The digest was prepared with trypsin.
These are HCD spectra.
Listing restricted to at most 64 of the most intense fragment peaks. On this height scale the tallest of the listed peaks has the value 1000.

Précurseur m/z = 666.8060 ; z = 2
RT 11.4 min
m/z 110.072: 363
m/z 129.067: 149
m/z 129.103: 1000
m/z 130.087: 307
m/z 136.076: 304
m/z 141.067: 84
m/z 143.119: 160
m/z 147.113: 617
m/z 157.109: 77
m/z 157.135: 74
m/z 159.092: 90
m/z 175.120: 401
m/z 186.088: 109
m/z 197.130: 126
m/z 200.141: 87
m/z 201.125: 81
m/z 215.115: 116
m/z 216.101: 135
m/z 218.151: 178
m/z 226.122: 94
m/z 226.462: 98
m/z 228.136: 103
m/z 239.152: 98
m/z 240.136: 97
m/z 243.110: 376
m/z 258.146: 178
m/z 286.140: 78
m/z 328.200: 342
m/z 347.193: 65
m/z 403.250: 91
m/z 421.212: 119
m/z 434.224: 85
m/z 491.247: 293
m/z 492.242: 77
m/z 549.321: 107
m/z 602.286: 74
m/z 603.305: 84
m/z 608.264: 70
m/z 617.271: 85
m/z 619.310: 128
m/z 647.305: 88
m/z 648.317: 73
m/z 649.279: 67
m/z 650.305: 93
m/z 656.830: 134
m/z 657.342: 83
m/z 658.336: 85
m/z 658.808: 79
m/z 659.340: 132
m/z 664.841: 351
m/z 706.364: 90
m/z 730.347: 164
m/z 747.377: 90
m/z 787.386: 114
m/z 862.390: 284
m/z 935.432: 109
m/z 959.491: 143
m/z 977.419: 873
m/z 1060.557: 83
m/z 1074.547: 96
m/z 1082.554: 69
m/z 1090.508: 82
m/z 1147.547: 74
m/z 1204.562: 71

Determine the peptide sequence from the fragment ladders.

A neutral mass of 1331.597 Da follows from the precursor at m/z 666.8060 with charge 2+.

y series, read from the C-terminus, starting from water plus a proton (19.018):
y1 147.113: +128.095 = K
y2 218.151: +71.038 = A
y3 347.193: +129.042 = E
y4 434.224: +87.031 = S
y5 491.247: +57.023 = G
y6 619.310: +128.063 = Q
y7 747.377: +128.067 = Q
y8 862.390: +115.013 = D
y9 977.419: +115.029 = D
y10 1090.508: +113.089 = L/I
y(n) 1204.562: +114.054 = perhaps N, or G + G
MH+ exceeds the last y ion by 128.04, corresponding to maybe Q, or A + G; order not shown

Starting from a proton (1.007), the b series reads from the N-terminus:
b(n) 129.067: +128.060 = maybe Q, or A + G; order not shown
b(n) 186.088: +57.021 = G
b(n) 243.110: +57.022 = G

These steps get as far as (128.060 Da)GGLDDQQGSEAK, leaving the gaps open. L stands for leucine or isoleucine, which have the same mass.

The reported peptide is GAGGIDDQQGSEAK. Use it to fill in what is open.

128.060 Da is GA, whose residues add up to 128.059.
The peptide's calculated mass is 1331.595 Da.

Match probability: 99%
Fragment ions: {"b2": 129.067, "y1-H2O": 129.103, "y1-NH3": 130.087, "y1": 147.113, "b3": 186.088, "y2-H2O": 200.141, "y2-NH3": 201.125, "a4": 215.115, "y2": 218.151, "internal-GGI": 228.136, "b4": 243.110, "internal-GID": 286.140, "y3": 347.193, "y4": 434.224, "y5": 491.247, "y6-NH3": 602.286, "y6": 619.310, "y7-NH3": 730.347, "y7": 747.377, "y8": 862.390, "y9": 977.419, "y10": 1090.508, "y12": 1204.562}